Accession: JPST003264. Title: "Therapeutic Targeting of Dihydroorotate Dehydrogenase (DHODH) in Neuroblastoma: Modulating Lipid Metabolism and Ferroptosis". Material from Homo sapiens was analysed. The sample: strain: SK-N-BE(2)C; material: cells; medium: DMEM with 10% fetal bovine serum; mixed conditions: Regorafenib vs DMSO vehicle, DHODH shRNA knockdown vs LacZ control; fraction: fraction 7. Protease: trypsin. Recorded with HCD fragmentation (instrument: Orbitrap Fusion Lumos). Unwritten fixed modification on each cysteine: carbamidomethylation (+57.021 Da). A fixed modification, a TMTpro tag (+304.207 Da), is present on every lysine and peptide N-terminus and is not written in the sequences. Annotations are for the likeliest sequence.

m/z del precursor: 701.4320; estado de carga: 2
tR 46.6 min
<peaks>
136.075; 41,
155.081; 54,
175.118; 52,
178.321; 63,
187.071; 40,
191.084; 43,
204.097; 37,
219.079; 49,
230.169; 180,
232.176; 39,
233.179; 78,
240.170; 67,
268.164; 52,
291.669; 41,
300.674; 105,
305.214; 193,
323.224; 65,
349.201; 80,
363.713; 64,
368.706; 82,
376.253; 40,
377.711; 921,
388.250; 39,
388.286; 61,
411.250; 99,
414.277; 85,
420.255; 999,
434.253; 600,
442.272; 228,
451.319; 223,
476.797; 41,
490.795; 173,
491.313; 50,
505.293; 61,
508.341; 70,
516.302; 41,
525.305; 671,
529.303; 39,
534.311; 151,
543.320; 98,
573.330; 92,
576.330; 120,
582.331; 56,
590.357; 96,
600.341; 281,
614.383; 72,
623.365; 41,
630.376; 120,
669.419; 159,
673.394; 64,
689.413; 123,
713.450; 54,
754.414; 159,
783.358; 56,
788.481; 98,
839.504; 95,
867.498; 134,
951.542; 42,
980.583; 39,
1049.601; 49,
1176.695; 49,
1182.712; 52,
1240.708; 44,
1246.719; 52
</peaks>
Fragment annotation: 451.319 y1, 614.383 y2, 713.450 y3, 376.253 b1, 505.293 b2, 576.330 b3, 689.413 b4, 788.481 b5, 951.542 b6, 136.075 imm(Y), 305.214 intact tag
Candidates:
1) AEAIVYK	good, 90%
PTMs: only the fixed ones
Calculated mass: 1400.8524 Da
Share of listed intensity explained: 13%
Cleavages seen: 6 of 6
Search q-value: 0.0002
Precursor neutral mass: 1400.849 Da